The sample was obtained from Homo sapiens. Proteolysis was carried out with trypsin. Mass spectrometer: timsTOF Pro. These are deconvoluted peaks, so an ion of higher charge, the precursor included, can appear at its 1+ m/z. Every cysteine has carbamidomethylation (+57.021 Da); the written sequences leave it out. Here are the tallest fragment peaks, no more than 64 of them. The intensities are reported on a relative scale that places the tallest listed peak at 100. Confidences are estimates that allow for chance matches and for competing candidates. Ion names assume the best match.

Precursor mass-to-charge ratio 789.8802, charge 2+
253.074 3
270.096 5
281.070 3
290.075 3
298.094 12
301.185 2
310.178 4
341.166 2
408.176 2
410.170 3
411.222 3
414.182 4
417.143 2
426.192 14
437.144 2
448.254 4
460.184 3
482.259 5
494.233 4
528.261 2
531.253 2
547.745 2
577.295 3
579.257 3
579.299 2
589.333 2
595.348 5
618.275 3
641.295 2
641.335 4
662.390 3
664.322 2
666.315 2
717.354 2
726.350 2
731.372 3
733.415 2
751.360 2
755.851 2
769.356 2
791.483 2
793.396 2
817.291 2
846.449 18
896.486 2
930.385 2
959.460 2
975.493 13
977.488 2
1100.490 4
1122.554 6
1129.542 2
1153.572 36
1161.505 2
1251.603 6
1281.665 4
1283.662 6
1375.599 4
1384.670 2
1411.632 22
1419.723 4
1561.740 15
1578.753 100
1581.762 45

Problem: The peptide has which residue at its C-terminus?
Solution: K, that is, lysine.

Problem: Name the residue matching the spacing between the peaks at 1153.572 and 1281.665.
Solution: A gap of 128.093 fits lysine (K), residue mass 128.095.

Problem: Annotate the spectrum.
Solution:
* 301.185 = y3
* 448.254 = y4
* 662.390 = y6
* 733.415 = y7
* 896.486 = y8
* 1153.572 = y10
* 577.295 = y10^2
* 1281.665 = y11
* 641.335 = y11^2
* 298.094 = b2
* 426.192 = b3
* 408.176 = b3-H2O
* 1578.753 = precursor

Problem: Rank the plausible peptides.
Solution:
1. CHKPCYATLFGPK: 99%

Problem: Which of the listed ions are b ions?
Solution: b2 and b3.

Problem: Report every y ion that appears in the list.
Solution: y3, y4, y6, y7, y8, y10 and y11.

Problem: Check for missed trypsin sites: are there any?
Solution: No missed sites.